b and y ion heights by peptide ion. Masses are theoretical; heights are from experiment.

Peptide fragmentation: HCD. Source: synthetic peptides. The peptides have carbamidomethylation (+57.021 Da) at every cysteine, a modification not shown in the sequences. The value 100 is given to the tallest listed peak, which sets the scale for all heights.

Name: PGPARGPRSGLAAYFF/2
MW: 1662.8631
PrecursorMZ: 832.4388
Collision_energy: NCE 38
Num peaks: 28
155.081 44 b2
166.086 36 y1
252.134 14 b3
313.155 100 y2
323.171 19 b4
395.228 18 b8++
438.744 7 b9++
467.254 14 b10++
479.272 34 b5
523.796 18 b11++
536.294 11 b6
559.315 29 b12++
594.833 47 b13++
633.347 4 b7
671.357 4 y12++
676.365 45 b14++
706.875 1 y13++
749.899 21 b15++
755.402 14 y14++
783.912 16 y15++
789.448 4 b8
933.501 1 b10
1046.585 5 b11
1117.623 3 b12
1128.584 11 y10
1185.605 30 y11
1188.660 3 b13
1351.723 1 b14

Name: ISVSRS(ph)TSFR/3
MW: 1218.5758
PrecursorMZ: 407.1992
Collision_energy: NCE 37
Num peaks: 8
175.119 100 y1
201.123 20 b2
272.166 3 b5++
322.187 17 y2
409.219 22 y3
460.703 12 y7++
510.267 39 y4
553.753 14 y9++

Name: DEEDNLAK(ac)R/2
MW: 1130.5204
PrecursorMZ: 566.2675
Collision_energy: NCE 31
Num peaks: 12
175.119 28 y1
245.077 69 b2
345.224 33 y2
374.119 11 b3
416.262 100 y3
489.146 5 b4
529.346 36 y4
603.189 3 b5
643.389 54 y5
716.273 4 b6
758.416 79 y6
887.458 75 y7

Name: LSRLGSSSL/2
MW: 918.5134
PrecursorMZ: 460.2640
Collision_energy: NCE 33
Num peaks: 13
132.102 100 y1
201.123 17 b2
219.134 70 y2
306.166 4 y3
307.685 2 b6++
357.224 21 b3
470.309 7 b4
527.330 19 b5
614.362 42 b6
701.394 76 b7
719.405 20 y7
788.426 89 b8
806.437 58 y8

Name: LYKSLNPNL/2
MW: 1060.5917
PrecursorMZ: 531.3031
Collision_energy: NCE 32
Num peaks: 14
132.102 18 y1
246.145 30 y2
277.155 27 b2
343.198 100 y3
360.208 3 b6++
405.250 8 b3
408.734 4 b7++
457.241 23 y4
492.282 20 b4
605.366 18 b5
657.357 12 y6
719.409 53 b6
785.452 20 y7
948.515 4 y8